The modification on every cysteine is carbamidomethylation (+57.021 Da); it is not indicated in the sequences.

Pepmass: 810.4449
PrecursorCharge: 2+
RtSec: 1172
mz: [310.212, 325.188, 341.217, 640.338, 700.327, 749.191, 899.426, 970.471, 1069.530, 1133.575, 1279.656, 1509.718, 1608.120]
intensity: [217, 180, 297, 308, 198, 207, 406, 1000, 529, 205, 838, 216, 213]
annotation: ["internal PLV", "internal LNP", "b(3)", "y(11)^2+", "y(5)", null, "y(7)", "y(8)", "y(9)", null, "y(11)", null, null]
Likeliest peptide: LLNPLVAAQNFEYK, high, 90%
Mods: none
Chemical formula: C76H118N18O21
Monoisotopic mass: 1618.8719 Da
Matched intensity: 83%
Cleavages seen: 5 of 13
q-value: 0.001
Observed mass: 1618.875 Da

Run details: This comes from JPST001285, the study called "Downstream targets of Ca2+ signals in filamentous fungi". Sample details: organism: Aspergillus nidulans. Proteolysis was carried out with trypsin. Instrument and fragmentation method: Q Exactive, HCD.